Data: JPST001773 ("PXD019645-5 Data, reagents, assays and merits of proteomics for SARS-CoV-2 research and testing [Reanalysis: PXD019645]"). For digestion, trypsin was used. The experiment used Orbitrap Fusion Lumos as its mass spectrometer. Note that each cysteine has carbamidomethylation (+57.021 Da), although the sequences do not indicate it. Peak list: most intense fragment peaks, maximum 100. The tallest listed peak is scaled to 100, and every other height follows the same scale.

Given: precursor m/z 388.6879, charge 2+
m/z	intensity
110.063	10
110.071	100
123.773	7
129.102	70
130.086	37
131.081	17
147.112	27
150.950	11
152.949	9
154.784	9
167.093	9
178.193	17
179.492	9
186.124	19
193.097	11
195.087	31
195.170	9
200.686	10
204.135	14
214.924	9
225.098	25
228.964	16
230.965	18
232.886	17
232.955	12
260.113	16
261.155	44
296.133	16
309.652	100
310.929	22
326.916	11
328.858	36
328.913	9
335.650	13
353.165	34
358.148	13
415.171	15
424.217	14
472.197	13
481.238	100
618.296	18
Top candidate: ASHGYGGK
Probability correct: 99%
Runners-up: none found
PTMs: none; Formula: C33H49N11O11; Calculated monoisotopic mass: 775.3613 Da; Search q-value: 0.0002
Assignments:
147.112	y1
204.135	y2
261.155	y3
424.217	y4
481.238	y5
618.296	y6
309.652	y6^2+
353.165	y7^2+
296.133	b3
129.102	y1-H2O
130.086	y1-NH3
186.124	y2-H2O
131.081	a2
167.093	internal-HG-CO
195.087	internal-HG
225.098	internal-SH
358.148	internal-HGY
415.171	internal-HGYG
110.071	H immonium